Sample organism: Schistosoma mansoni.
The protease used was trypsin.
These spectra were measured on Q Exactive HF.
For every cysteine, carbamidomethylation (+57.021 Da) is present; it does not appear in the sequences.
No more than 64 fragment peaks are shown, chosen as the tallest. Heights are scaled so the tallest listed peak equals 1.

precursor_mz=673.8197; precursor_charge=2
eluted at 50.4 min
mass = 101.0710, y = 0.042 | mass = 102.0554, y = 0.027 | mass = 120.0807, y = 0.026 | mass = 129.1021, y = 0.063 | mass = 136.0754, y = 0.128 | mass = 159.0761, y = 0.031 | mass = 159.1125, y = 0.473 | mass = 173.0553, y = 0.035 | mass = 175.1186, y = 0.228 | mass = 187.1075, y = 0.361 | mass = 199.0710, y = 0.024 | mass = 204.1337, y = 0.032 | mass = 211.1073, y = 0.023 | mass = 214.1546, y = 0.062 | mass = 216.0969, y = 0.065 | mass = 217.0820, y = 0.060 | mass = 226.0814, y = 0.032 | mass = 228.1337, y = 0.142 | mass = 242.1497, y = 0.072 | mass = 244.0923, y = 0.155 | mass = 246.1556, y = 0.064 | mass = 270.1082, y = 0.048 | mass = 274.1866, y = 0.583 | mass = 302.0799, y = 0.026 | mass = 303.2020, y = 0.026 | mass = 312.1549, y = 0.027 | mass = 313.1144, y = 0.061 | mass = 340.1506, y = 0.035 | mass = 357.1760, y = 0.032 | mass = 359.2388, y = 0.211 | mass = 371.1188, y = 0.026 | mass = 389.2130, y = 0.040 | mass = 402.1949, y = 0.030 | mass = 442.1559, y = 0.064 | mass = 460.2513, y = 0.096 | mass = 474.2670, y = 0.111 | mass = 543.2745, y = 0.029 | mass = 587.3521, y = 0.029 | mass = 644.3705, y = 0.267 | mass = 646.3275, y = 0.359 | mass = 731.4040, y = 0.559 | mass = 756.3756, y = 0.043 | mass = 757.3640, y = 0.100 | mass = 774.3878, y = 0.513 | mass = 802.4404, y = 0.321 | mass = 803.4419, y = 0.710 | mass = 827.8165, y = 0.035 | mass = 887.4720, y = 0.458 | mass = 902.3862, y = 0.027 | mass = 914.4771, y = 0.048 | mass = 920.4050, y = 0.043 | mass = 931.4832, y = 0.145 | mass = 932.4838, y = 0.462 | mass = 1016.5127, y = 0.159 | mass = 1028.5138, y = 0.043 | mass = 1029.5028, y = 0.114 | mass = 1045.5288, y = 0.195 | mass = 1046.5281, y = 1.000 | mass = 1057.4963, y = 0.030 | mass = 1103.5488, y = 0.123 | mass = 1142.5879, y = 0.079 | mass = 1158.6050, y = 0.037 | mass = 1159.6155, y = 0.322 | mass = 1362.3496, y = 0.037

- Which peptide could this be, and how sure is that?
  * GDASEIQWADVR | confident

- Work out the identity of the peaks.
  175.12 = y1, 274.19 = y2, 389.21 = y3, 460.25 = y4, 646.33 = y5, 774.39 = y6, 887.47 = y7, 1016.51 = y8, 1103.55 = y9, 173.06 = b2, 244.09 = b3, 756.38 = y6-H2O, 757.36 = y6-NH3, 543.27 = y9-H2O 2+, 226.08 = b3-H2O, 313.11 = b4-H2O, 442.16 = b5-H2O, 216.10 = a3, 101.07 = imm. Q, 102.06 = imm. E

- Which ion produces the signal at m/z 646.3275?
  The ion at m/z 646.3275 is y5, corresponding to the last 5 residues (WADVR), charge 1+.

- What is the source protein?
  ATP-dependent 6-phosphofructokinase (PFK, Q27778), residues 454 to 465 (shared; other genes: 2).

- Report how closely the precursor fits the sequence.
  The theoretical value, m/z 673.8204, yields a relative error of -1.0 ppm.